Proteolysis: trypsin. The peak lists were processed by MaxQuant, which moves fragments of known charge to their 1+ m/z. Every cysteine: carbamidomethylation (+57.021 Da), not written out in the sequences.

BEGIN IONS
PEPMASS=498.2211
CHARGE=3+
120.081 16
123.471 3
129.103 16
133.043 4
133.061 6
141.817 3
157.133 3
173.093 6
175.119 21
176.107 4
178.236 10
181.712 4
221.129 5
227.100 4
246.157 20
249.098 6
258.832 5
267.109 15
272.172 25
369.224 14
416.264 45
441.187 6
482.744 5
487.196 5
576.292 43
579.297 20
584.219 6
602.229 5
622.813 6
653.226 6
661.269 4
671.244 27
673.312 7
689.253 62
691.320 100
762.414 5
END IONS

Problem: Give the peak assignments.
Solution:
175.119: y1
246.157: y2
416.264: y4
576.292: y5
691.320: y6
267.109: b2
487.196: b4
602.229: b5
689.253: b6
673.312: y6-H2O
249.098: b2-H2O
584.219: b5-H2O
671.244: b6-H2O
133.043: imm C(cam)

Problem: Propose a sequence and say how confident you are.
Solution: EHGYDSIDCGIAR
How sure: high, 99%
Also possible: none in contention